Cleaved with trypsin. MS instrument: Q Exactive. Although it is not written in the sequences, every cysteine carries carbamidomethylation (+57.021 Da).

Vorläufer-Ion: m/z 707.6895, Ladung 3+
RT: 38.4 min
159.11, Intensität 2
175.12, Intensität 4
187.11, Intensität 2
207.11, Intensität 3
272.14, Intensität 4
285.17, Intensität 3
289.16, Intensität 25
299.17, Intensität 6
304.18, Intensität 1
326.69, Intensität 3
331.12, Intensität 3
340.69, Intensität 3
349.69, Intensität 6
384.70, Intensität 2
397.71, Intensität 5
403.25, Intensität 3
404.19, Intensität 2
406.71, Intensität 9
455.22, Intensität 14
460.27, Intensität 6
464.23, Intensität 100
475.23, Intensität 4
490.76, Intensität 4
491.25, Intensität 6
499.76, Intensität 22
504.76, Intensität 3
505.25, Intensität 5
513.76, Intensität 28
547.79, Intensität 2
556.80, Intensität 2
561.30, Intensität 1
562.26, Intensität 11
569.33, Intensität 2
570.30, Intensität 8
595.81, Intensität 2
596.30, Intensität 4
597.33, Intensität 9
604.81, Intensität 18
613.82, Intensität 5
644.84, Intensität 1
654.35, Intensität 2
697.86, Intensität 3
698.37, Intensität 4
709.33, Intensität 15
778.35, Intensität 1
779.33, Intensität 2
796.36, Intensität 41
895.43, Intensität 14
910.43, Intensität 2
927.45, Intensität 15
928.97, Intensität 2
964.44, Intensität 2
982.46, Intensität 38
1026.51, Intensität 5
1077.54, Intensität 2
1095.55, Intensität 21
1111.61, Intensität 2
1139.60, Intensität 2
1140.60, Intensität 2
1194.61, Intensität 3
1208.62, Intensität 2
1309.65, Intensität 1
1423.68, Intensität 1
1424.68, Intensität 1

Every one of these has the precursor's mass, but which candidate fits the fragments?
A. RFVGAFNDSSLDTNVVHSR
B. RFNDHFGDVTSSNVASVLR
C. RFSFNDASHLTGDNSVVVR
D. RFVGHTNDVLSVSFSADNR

RFVGHTNDVLSVSFSADNR (D). The b and y ions that match come to 5 for A, 2 for B, 2 for C and 28 for D.

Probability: 99%
Fragment ions: b8^2 at 464.23, y7 at 796.36, y9 at 982.46, b9^2 at 513.76, y2 at 289.16, y10 at 1095.55, b11-18^2 at 604.81, b8 at 927.45, y6 at 709.33, y8 at 895.43, b8-18^2 at 455.22, y5 at 562.26, b5 at 597.33, b7^2 at 406.71, b10^2 at 570.30, b4 at 460.27, b6^2 at 349.69, b5^2 at 299.17, b9 at 1026.51, b11^2 at 613.82, b7-18^2 at 397.71, y2-17 at 272.14, y1 at 175.12, b6 at 698.37, y4 at 475.23, b9-18^2 at 504.76, TND internal at 331.12, b3 at 403.25, b6-18^2 at 340.69, y11 at 1194.61, b13-18^2 at 697.86, a5 at 569.33, y7-17 at 779.33, SV-28 internal at 159.11, b12-18^2 at 654.35, b11-18 at 1208.62, b10 13C at 1140.60, SV internal at 187.11, b10 at 1139.60, y3 at 404.19, y10-18 at 1077.54, a10 at 1111.61, y7-18 at 778.35, y13 13C at 1424.68, y12 at 1309.65, b10-18^2 at 561.30, y13 at 1423.68, b2 at 304.18